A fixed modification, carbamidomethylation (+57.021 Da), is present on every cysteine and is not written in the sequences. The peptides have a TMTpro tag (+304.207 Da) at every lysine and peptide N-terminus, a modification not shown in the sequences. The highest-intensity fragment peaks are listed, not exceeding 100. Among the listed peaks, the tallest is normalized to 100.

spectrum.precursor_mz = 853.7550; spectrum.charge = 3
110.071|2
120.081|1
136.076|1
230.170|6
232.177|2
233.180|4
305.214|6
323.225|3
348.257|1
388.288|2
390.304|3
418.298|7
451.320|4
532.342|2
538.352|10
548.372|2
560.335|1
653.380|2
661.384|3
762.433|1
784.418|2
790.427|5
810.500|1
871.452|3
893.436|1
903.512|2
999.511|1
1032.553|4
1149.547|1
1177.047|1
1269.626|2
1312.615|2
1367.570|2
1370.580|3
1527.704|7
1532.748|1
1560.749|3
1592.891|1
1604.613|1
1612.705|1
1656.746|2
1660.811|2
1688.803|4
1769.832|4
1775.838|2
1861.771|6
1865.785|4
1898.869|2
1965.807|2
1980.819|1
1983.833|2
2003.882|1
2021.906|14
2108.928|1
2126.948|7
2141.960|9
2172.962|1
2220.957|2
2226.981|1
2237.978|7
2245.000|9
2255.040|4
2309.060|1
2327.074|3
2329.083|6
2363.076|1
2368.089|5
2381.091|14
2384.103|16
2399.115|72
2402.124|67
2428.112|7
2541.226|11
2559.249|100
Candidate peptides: not identified
Measured neutral mass: 2558.243 Da

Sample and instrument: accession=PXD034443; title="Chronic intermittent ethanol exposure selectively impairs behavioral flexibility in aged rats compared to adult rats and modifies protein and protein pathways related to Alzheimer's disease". Sample from Rattus norvegicus. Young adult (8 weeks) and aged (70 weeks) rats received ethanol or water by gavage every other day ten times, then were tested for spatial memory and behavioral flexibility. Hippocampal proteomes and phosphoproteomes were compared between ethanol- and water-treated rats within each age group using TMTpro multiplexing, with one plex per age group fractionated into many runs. Recorded for this sample: material: hippocampus; time: aged (70 weeks old at start); tmt mix: ethanol gavage and water gavage rats; fraction: 16. enzyme=trypsin. These spectra were measured on Q Exactive HF.